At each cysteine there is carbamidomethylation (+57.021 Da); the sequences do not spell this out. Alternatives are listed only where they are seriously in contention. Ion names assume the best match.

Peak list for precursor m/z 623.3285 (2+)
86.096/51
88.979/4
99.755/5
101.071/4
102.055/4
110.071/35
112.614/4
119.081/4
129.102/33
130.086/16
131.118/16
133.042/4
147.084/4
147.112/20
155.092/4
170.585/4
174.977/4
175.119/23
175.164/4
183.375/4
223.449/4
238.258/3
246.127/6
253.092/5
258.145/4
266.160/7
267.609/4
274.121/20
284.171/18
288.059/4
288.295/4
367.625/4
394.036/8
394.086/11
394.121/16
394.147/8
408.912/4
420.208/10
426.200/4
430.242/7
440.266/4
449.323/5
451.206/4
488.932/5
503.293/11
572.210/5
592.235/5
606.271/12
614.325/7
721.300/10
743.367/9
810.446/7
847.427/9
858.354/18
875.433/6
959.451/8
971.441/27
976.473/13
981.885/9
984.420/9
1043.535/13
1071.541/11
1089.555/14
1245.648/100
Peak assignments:
| m/z | ion |
|---|---|
| 86.096 | imm L/I |
| 101.071 | imm Q |
| 102.055 | imm E |
| 175.119 | y1+ |
| 503.293 | y4+ |
| 614.325 | b5+ |
| 743.367 | b6+ |
| 847.427 | y7+ |
| 976.473 | y8+ |
| 1071.541 | b9+ |
| 1089.555 | y9+ |
| 1245.648 | parent+ |
What it could be:
- RLESQEQSIR [firm, 99%]
Modifications: none; Molecular formula: C50H88N18O19; Theoretical neutral mass: 1244.6473 Da; Share of listed intensity explained: 36%; Backbone bonds with an ion: 6 of 9; From protein: Tropomyosin, putative (G4M1N6); Protein positions: 94-103; Organism: Schistosoma mansoni; Measured neutral mass: 1244.642 Da; Stretches of unproven order: S4-Q5, Q7-I9
Likely also present: ICLHDGESGEK [z=2] - y1+ 147.112, b2+ 274.121, y4+ 420.208, y6+ 606.271, y7+ 721.300, y8+ 858.354, y9+ 971.441

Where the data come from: Biological source: Schistosoma mansoni. Experimental condition: material: esophageal fragment of adult worm; time: adult, 45 days after mouse infection. Digestion enzyme: trypsin. The instrument used was Q Exactive HF.